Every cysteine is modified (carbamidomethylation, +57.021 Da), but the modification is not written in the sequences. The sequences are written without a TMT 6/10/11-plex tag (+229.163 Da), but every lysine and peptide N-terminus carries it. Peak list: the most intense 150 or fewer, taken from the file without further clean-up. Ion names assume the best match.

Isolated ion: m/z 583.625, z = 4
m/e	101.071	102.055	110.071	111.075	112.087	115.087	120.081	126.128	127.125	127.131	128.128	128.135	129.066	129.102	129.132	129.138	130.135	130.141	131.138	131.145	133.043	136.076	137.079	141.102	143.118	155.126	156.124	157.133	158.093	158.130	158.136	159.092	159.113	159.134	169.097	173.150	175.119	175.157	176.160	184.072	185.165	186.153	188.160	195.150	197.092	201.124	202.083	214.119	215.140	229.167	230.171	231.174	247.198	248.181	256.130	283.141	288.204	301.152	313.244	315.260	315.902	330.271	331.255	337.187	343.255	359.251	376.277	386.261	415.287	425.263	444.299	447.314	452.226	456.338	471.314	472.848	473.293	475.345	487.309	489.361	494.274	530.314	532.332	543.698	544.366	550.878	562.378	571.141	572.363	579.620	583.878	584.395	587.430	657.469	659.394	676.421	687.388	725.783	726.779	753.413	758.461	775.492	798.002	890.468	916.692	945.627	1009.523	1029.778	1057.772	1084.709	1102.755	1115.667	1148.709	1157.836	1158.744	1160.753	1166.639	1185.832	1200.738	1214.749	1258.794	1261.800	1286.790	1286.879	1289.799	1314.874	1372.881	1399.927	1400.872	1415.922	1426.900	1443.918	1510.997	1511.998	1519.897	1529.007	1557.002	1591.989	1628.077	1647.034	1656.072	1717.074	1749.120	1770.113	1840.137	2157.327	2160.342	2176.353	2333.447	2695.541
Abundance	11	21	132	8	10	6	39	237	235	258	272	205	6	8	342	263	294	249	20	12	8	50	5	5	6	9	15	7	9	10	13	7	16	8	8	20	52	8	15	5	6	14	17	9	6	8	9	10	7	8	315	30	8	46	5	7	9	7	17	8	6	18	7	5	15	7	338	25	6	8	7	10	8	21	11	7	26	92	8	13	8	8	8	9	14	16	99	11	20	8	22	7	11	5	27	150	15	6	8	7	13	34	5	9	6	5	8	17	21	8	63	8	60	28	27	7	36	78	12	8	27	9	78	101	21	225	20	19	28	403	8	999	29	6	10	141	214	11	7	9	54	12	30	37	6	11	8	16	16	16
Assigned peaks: y1 +K (376.277), y2 +V (475.345), y3 +S (562.378), y4 +N (676.421), y5 +V (775.492), b1 +K (587.430), b2 2+ +K (472.848), b3 +L (1057.772), b4 +Q (1185.832), b5 +E (1314.874), b6 +E (1443.918), b7 +I (1557.002), b8 +V (1656.072), b9 +N (1770.113), y1-NH3 (359.251), y3-H2O (544.366), y4-NH3 (659.394), y5-NH3 (758.461), b6-NH3 (1426.900), a2 (916.692), a3 (1029.778), a4 (1157.836), a5 (1286.879), a6 (1415.922), a7 (1529.007), a8 (1628.077), internal NS-H2O (184.072), internal NS (202.083), internal VN (214.119), internal VNS-H2O (283.141), internal VNS (301.152), imm. Q (101.071), imm. E (102.055), cleaved tag (230.171), reporter ion (126.128), reporter ion (127.125), reporter ion (127.131), reporter ion (128.128), reporter ion (128.135), reporter ion (129.132), reporter ion (129.138), reporter ion (130.135), reporter ion (130.141), reporter ion (131.138), reporter ion (131.145), cleaved tag iso1 (231.174)
Best candidate: KKLQEEIVNSVK (near certain, 99%)
Formula: C94[13C]16H191N21[15N]4O28 | Monoisotopic mass: 2330.4709 Da | Explained intensity: 78% | Backbone bonds with an ion: 11 of 11 | Protein match: Iron-sulfur clusters transporter ABCB7, mitochondrial (ABCB7, O75027) | Location: 734-745 | Taxon: Homo sapiens | Order not shown by the fragments: none

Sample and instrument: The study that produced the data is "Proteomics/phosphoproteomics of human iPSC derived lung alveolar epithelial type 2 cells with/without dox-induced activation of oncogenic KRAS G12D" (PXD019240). The biological source of the sample is Homo sapiens. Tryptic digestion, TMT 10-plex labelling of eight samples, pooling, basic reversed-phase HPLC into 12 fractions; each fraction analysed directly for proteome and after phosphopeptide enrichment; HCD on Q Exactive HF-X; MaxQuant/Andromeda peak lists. Sample details: strain: iPSC line with NKX2-1 GFP and SFTPC tdTomato reporters; material: iPSC-derived alveolar epithelial type 2 cells; genotype: doxycycline-inducible KRAS G12D in AAVS1; extract: whole proteome; tmt mix: doxycycline vs vehicle. Digestion was done with trypsin. Spectrometer: Q Exactive HF-X. Note that fragments of known charge are reported as if singly charged.